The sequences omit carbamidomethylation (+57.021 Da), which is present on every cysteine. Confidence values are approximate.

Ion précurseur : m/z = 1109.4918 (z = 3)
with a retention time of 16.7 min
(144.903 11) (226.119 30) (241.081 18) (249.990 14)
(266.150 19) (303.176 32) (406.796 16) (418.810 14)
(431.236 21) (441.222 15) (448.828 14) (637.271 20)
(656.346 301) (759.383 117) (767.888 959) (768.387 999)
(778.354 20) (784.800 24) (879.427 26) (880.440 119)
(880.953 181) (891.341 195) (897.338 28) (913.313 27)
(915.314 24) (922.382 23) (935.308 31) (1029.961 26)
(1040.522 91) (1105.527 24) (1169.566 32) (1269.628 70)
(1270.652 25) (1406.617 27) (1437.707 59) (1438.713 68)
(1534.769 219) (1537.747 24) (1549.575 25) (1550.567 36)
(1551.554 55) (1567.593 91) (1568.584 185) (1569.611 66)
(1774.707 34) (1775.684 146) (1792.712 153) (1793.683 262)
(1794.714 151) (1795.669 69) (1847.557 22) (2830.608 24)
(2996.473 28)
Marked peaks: 226.119 [QP internal], 241.081 [b2-H2O], 266.150 [PPA internal], 303.176 [y2], 431.236 [y3], 656.346 [y5], 759.383 [y13-NH3(2+)], 767.888 [y13(2+)], 768.387 [y13(2+) isotope], 880.440 [y15(2+)], 913.313 [b9-H2O], 1040.522 [y8], 1269.628 [y10], 1437.707 [y12], 1438.713 [y12 isotope], 1534.769 [y13], 1549.575 [b15-H2O], 1550.567 [b15-NH3], 1567.593 [b15], 1775.684 [b17-NH3], 1792.712 [b17]
Top candidate: EEEGAGDENGHGEQQPQPPATQQQQPQQQR (90%)
Modifications: none; Molecular formula: C133H204N46O55; Calculated mass: 3325.4580 Da; Mass error: -1.3 ppm; Explained intensity: 68%; Source protein: Heterogeneous nuclear ribonucleoprotein U (HNRNPU, Q00839); Residues whose order the peaks leave open: E1-Q15, P16-Q17, P19-A20, T21-Q22, P26-Q27, Q29-R30

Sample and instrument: Organism: Homo sapiens. Sample conditions: run type: fraction series; strain: Jurkat; material: cell lysate; extract: ubiquitinated peptides (COFRADIC enrichment); method: Q Exactive. Fragmentation by HCD.